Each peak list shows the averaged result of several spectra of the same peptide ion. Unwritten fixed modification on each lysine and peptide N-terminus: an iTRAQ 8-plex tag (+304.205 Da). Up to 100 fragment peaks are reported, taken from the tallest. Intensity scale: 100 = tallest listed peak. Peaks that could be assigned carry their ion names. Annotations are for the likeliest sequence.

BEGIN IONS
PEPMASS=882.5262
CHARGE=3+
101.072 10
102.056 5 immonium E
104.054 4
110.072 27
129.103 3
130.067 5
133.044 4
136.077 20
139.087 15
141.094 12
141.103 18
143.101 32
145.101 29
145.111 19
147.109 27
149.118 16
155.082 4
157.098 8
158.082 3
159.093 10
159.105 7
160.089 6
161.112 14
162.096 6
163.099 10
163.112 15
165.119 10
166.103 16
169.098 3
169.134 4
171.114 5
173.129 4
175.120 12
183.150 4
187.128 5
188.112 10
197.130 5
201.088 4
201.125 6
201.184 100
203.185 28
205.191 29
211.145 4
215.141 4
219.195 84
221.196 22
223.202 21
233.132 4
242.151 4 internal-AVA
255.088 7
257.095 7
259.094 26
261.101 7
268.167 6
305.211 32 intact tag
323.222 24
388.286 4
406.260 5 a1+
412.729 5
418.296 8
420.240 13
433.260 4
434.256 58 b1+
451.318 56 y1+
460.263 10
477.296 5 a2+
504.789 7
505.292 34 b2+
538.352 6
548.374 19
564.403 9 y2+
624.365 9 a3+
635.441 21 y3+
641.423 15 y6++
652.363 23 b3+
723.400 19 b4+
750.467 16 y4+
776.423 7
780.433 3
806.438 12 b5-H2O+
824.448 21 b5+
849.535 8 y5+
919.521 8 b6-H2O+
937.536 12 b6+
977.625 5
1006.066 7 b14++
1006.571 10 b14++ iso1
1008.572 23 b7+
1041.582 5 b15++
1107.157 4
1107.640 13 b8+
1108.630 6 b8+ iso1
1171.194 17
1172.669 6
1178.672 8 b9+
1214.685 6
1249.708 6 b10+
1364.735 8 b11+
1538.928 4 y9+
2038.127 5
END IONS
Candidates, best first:
  EAFATIAVAADKVDALK | firm
Modifications: only the fixed ones | Chemical formula: C99[13C]21H201N28[15N]3O34 | Theoretical neutral mass: 2644.5568 Da | Bonds covered: 16 of 16

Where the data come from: Origin (species): Escherichia coli. MS/MS fragmentation: HCD.